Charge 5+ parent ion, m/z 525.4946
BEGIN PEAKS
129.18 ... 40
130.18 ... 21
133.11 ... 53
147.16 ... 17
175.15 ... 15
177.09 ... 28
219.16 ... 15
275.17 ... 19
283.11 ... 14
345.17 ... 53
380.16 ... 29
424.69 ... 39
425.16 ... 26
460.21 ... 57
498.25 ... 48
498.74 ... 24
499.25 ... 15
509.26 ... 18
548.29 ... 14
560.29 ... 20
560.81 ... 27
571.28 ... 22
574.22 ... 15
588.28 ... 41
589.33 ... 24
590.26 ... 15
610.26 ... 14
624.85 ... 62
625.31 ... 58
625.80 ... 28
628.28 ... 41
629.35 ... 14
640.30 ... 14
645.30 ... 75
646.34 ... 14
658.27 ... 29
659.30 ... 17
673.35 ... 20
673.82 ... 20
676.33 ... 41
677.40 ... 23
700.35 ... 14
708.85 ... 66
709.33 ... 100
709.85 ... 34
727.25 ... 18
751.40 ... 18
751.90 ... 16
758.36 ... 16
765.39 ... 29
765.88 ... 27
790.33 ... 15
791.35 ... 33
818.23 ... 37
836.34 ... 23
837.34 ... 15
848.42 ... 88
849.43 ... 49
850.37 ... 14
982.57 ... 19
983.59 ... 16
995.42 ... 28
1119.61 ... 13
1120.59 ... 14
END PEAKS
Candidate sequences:
1) KLGISEIQLHEPALVFGDSSNLKK (99%)
Mods: none; Chemical formula: C118H195N31O36; Error: -0.6 ppm; Matched intensity: 40%; Source protein: 5-methyltetrahydropteroyltriglutamate--homocysteine methyltransferase (metE, Q117R7); Species: Trichodesmium erythraeum; Measured neutral mass: 2622.437 Da; Order taken from the database: K1-E6, I7-L9, S20-L22
Fragment ions:
ion	m/z
y(1)	147.16
y(2)	275.17
y(5)	589.33
y(6)	676.33
y(7)	791.35
y(8)	848.42
y(8)^2+	424.69
y(9)	995.42
y(9)^2+	498.25
y(12)^2+	640.30
b(6)	628.28
b(9)	982.57
b(10)	1119.61
b(10)^2+	560.29
b(11)^2+	624.85
b(12)^2+	673.82
b(13)^2+	708.85
b(14)^2+	765.39
y(5)-H2O	571.28
b(6)-H2O	610.26
b(6) iso1	629.35
y(6) iso1	677.40
y(8) iso1	849.43

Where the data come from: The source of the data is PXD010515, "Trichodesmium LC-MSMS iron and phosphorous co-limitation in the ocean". Sample source (organism): Trichodesmium erythraeum IMS101. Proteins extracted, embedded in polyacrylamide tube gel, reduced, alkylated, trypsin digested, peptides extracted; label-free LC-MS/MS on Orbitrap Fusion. Experimental condition: strain: IMS101. Protease: trypsin. For these measurements the instrument was Orbitrap Fusion. Fragment tolerance: 0.5 m/z.